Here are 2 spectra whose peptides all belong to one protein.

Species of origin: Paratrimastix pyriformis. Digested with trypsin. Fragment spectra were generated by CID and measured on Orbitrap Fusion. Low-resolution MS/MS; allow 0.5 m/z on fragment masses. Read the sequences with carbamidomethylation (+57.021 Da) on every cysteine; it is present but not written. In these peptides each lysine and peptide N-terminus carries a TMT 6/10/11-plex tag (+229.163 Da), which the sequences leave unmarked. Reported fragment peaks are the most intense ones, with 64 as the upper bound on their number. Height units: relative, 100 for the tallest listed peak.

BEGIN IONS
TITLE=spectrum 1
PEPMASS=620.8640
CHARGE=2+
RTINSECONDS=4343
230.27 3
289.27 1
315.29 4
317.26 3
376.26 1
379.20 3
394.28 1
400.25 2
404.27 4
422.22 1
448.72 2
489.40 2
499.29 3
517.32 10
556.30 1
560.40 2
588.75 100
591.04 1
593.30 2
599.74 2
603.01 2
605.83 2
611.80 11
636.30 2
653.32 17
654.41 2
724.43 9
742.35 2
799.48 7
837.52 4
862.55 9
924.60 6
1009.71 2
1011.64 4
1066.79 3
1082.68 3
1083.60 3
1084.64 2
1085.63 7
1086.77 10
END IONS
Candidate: SSLAPGGPLGR 99%
Identified fragments:
  653.32 y7
  724.43 y8 +A
  837.52 y9 +L
  924.60 y10 +S
  317.26 b1 +S
  404.27 b2 +S
  517.32 b3 +L
  799.48 b7
  1066.79 b10 +PLG
  636.30 y7-NH3
  289.27 a1
  376.26 a2
  489.40 a3
  611.80 prec-H2O^2
  654.41 y7 isotope

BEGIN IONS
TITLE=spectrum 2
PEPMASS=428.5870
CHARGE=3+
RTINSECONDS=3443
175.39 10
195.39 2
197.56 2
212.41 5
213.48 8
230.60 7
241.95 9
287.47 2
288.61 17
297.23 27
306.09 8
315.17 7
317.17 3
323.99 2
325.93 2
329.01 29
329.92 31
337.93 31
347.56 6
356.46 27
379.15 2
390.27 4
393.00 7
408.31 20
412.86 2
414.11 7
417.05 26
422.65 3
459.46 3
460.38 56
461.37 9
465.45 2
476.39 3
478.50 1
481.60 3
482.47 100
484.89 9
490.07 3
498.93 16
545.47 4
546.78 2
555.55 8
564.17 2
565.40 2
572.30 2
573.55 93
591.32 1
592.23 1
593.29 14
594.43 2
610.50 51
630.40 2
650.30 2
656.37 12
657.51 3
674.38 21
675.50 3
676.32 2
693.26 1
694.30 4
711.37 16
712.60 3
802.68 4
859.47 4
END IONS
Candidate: VMITQGHIR 99%
Identified fragments:
  175.39 y1 +R
  213.48 y3^2 +HI
  482.47 y4 +G
  241.95 y4^2
  610.50 y5 +Q
  306.09 y5^2
  711.37 y6 +T
  356.46 y6^2
  412.86 y7^2 +I
  460.38 b2 +VM
  573.55 b3 +I
  674.38 b4 +T
  337.93 b4^2
  802.68 b5 +Q
  498.93 b7^2 +GH
  408.31 y3-NH3
  329.01 b4-H2O^2
  545.47 a3
  555.55 b8^2 or b3-H2O
  461.37 b2 isotope
  675.50 b4 isotope

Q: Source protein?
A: 40S ribosomal protein S9-2 (PAPYR_5108, A0ABQ8UIJ8).

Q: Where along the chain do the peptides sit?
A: VMITQGHIR (124-132), SSLAPGGPLGR (159-169).

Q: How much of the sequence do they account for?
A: 20 of 193 residues, which is 10%.